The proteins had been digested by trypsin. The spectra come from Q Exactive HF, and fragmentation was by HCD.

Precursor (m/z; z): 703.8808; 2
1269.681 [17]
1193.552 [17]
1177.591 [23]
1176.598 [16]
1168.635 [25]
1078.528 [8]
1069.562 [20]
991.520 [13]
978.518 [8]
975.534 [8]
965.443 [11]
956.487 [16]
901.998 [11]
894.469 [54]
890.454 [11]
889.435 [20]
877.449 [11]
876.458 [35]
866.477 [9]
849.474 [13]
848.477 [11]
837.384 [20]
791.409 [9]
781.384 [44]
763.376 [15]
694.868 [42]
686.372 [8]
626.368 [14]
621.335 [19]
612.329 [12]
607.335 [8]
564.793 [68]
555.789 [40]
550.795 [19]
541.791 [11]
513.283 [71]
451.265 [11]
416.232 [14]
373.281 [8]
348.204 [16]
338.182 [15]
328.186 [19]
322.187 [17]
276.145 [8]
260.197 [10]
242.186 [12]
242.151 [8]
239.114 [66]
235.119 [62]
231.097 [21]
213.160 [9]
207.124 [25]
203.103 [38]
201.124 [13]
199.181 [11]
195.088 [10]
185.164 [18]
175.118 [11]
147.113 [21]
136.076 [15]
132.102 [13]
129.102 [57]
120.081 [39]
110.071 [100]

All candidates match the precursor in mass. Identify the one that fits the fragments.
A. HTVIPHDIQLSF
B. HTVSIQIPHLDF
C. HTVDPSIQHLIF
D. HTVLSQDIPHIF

HTVLSQDIPHIF, labeled D. b and y ions with a match: 9 for A, 6 for B, 7 for C and 15 for D.

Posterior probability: 90%
Interpreted peaks: 110.07 is imm H; 120.08 is imm F; 185.16 is internal VL-CO; 201.12 is internal TV; 207.12 is internal PH-CO; 213.16 is internal VL; 235.12 is internal PH; 239.11 is b(2); 338.18 is b(3); 348.20 is internal IPH; 416.23 is y(3); 451.27 is b(4); 513.28 is y(4); 555.79 is b(10)-H2O(2+); 564.79 is b(10)(2+); 612.33 is b(11)-H2O(2+); 621.34 is b(11)(2+); 626.37 is y(5); 694.87 is parent-H2O(2+); 763.38 is b(7)-H2O; 781.38 is b(7); 866.48 is a(8); 876.46 is b(8)-H2O; 877.45 is b(8)-NH3; 894.47 is b(8); 956.49 is y(8); 991.52 is b(9); 1069.56 is y(9); 1168.64 is y(10); 1269.68 is y(11)